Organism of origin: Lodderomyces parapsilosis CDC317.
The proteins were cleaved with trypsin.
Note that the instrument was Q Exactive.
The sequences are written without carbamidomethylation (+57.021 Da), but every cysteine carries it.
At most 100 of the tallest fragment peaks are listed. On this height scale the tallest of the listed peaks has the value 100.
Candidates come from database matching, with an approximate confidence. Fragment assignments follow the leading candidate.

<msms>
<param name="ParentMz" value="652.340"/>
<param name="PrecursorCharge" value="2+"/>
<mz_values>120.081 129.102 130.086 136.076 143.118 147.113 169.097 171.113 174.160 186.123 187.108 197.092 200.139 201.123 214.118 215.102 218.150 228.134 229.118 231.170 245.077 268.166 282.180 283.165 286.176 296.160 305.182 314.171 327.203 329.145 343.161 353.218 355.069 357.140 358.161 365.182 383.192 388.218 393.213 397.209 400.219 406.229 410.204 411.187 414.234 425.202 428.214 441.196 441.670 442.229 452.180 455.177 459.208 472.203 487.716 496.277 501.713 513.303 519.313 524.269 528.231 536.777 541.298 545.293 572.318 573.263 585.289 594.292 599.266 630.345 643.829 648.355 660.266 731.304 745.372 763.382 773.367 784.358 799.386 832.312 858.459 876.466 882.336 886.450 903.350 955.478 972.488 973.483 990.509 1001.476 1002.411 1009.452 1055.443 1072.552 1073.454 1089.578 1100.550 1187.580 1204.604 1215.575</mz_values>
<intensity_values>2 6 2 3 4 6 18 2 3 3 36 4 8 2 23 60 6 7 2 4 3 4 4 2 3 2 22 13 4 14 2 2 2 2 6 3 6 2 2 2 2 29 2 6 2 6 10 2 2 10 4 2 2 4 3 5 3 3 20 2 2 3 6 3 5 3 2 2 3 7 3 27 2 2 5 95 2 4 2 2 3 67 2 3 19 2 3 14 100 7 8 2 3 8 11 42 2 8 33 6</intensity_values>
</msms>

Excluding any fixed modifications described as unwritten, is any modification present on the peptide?
No reportable modification.

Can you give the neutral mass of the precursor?
1302.665 Da, found by subtracting 1.00728 from the m/z and multiplying the difference by 2.

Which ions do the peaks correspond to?
147.11,y1
218.15,y2
305.18,y3
406.23,y4
519.31,y5
648.36,y6
763.38,y7
876.47,y8
990.51,y9
1089.58,y10
545.29,y10^2
1204.60,y11
215.10,b2
314.17,b3
428.21,b4
541.30,b5
129.10,y1-H2O
130.09,y1-NH3
200.14,y2-H2O
201.12,y2-NH3
388.22,y4-H2O
630.35,y6-H2O
745.37,y7-H2O
858.46,y8-H2O
973.48,y9-NH3
1072.55,y10-NH3
536.78,y10-NH3^2
1187.58,y11-NH3
594.29,y11-NH3^2
197.09,b2-H2O
296.16,b3-H2O
410.20,b4-H2O
411.19,b4-NH3
524.27,b5-NH3
187.11,a2
286.18,a3
400.22,a4
513.30,a5
643.83,p-NH3^2
186.12,VN-CO internal
214.12,VN internal
228.13,NL internal
229.12,LD internal
245.08,DE internal
327.20,VNL internal
329.15,DVN internal
343.16,NLD internal
358.16,LDE internal
442.23,DVNL internal
459.21,DELT internal
472.20,NLDE internal

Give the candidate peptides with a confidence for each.
VDVNLDELTSAK
ID confidence: almost certain

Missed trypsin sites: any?
None present.